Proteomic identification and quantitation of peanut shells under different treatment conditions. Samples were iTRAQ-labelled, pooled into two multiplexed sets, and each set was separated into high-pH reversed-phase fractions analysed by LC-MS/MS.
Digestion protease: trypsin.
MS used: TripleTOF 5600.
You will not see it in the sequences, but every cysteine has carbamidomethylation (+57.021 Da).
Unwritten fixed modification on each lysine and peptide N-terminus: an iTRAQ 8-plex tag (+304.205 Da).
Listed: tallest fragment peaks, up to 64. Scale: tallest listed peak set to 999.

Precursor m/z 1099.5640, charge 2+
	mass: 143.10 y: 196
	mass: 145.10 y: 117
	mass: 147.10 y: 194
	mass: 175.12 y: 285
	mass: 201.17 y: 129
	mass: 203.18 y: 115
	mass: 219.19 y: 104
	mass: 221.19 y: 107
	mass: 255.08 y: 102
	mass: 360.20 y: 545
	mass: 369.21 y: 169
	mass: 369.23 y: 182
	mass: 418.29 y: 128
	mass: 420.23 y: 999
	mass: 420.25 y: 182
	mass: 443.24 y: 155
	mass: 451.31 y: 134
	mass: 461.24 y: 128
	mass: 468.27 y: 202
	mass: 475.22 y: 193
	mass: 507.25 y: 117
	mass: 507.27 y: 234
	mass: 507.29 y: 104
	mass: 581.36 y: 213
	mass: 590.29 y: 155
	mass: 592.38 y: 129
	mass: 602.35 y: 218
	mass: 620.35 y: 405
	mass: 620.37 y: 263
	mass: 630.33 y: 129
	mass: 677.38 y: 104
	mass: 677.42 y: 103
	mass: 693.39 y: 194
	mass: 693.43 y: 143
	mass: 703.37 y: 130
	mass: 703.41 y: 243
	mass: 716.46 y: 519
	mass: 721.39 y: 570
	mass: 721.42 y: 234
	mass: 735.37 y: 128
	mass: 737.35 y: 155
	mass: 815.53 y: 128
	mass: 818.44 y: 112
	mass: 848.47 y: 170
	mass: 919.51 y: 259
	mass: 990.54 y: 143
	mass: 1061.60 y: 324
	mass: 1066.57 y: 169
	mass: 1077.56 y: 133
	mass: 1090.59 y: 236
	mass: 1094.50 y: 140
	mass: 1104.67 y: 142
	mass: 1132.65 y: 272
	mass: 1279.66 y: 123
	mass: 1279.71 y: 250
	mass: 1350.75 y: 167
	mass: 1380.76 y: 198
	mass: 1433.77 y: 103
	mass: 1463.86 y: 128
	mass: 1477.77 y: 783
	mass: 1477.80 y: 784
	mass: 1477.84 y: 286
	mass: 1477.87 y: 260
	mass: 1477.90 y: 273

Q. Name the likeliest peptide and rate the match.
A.
* DSLTPTFAAAALFIDNAR	almost certain

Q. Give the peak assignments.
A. 175.12 y1; 360.20 y3; 420.23 b1; 475.22 y4; 507.27 b2; 602.35 b3-H2O; 620.35 b3; 721.39 b4; 735.37 y6; 818.44 b5; 848.47 y7; 919.51 b6; 990.54 y9; 1066.57 b7; 1090.59 precursor-H2O++; 1279.66 b10; 1477.77 y14

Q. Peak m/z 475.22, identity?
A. The signal at m/z 475.22 corresponds to y4, namely the last 4 residues (DNAR), charge 1+.

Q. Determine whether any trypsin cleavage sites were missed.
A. No missed cleavages.

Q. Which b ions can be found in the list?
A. b1, b2, b3, b4, b5, b6, b7 and b10.

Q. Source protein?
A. Glucose-6-phosphate 1-dehydrogenase (Ahy_A04g017237, A0A445DAE4), residues 417 to 434 (other genes whose proteins hold it: 3).